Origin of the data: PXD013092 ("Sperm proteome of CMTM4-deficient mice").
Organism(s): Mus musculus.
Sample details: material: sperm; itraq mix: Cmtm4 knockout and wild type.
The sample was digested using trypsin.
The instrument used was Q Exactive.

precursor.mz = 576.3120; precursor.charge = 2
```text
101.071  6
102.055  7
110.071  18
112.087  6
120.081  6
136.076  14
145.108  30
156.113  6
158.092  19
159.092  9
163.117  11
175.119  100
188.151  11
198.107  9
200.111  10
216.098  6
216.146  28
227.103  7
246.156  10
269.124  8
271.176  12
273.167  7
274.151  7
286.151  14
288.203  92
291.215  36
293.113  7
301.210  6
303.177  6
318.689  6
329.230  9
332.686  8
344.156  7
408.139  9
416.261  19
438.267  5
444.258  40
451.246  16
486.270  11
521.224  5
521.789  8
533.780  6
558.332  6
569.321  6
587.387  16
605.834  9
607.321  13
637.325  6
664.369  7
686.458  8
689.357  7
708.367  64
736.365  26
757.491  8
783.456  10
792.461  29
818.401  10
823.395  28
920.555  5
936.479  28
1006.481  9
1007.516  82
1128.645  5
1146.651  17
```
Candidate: (itraq4)-AIDYEIQR
Match confidence: high
Close rivals: none found
Formula: C48[13C]3H82N13[15N]O16
Calculated monoisotopic mass: 1150.6104 Da
Mass error: -0.8 ppm
Matched intensity: 46%
Backbone bonds with an ion: 7 of 7
Source protein: Glutamyl-tRNA(Gln) amidotransferase subunit B, mitochondrial (Gatb, Q99JT1)
Position in protein: 291-298
Observed mass: 1150.609 Da
Identified fragments: y1 (175.119), y5 (708.367), b3 (444.258), cleaved tag (145.108), b1 (216.146), y7 (936.479), y6 (823.395), b5 (736.365), y3 (416.261), y1-NH3 (158.092), Imm-Y (136.076), y2-NH3 (286.151), b4 (607.321), a1 (188.151), internal DYE (408.139), b2 (329.230), Imm-E (102.055), y2 (303.177), Imm-R-NH3 (112.087), Imm-Q (101.071), internal IDYE (521.224)